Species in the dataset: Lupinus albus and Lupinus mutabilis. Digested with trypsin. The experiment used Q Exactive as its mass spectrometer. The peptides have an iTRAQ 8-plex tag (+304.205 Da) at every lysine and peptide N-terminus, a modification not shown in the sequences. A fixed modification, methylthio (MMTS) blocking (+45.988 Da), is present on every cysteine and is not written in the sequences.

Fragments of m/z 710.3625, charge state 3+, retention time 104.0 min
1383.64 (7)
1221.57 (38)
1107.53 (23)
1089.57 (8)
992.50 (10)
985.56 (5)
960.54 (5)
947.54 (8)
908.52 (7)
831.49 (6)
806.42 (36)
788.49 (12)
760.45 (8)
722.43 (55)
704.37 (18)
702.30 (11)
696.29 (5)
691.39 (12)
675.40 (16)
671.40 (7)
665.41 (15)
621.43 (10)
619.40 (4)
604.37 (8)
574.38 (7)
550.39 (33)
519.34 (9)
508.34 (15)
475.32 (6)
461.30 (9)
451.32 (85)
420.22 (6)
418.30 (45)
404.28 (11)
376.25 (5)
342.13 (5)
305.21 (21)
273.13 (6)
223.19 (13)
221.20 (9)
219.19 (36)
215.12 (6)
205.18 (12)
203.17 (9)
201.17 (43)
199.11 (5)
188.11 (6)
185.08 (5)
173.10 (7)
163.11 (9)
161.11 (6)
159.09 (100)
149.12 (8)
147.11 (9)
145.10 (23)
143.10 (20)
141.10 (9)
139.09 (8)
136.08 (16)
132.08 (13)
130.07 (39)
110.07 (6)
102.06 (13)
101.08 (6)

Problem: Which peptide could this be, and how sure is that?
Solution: ITGDDWDNWGDVK
Reliability: firm, 99%

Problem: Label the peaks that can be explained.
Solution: y1 451.32, y4 722.43, b1 418.30, b8 1221.57, b5 806.42, y2 550.39, b7 1107.53, tag ion 305.21, y3 665.41, b4 691.39, b6 992.50, b2 519.34, y5 908.52

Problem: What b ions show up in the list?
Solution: b1, b2, b4, b5, b6, b7 and b8.

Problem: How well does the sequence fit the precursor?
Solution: Calculated m/z: 710.3635; error: -1.4 ppm.

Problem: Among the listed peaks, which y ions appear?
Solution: y1, y2, y3, y4 and y5.